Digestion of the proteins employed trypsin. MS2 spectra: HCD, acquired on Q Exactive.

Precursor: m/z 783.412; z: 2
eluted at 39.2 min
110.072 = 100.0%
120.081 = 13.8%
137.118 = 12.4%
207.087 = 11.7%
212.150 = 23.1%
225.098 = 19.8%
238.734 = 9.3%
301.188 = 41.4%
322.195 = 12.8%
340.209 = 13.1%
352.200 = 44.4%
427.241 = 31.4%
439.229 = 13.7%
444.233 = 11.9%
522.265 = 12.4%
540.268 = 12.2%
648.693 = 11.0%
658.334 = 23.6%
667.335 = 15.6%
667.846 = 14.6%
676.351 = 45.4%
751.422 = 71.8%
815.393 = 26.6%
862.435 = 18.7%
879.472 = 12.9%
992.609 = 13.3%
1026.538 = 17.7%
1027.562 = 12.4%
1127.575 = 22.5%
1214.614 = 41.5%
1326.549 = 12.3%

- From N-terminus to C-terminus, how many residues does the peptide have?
  The peptide is 14 residues long.

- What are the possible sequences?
  TLHSTFQPNISQGK[+8.0142], 0.99

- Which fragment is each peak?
  212.150: y2, 340.209: y3, 427.241: y4, 751.422: y7, 879.472: y8, 1026.538: y9, 1127.575: y10, 1214.614: y11, 676.351: y12^2+, 352.200: b3, 439.229: b4, 540.268: b5, 815.393: b7, 137.118: y1-H2O, 322.195: y3-H2O, 862.435: y8-NH3, 667.335: y12-H2O^2+, 522.265: b5-H2O, 207.087: internal HS-H2O, 225.098: internal HS, 110.072: H immonium, 120.081: F immonium